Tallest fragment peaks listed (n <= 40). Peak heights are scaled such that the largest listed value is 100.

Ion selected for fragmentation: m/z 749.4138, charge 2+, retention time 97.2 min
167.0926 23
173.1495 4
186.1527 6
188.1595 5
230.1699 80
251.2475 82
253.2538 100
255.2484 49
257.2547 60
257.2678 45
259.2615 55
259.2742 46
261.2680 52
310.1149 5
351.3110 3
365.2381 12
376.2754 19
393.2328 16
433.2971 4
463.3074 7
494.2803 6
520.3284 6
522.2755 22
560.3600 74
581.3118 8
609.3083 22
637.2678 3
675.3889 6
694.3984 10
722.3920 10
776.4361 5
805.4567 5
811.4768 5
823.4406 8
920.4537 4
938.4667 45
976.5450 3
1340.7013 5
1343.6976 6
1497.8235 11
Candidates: {"(tmt)-YESLTDPSK(tmt)": "99%"}
Share of listed intensity explained: 39%
Cleavages seen: 8 of 8
Identified fragments:
* 230.1699 = intact tag
* 365.2381 = a1
* 376.2754 = y1
* 393.2328 = b1
* 463.3074 = y2
* 494.2803 = a2
* 522.2755 = b2
* 560.3600 = y3
* 581.3118 = a3
* 609.3083 = b3
* 675.3889 = y4
* 694.3984 = a4
* 722.3920 = b4
* 776.4361 = y5
* 823.4406 = b5
* 920.4537 = b6-H2O
* 938.4667 = b6
* 976.5450 = y7
* 1497.8235 = p

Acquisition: Source organism: Mytilus galloprovincialis. Protein digestion was performed with trypsin. Data were collected on LTQ Orbitrap Elite.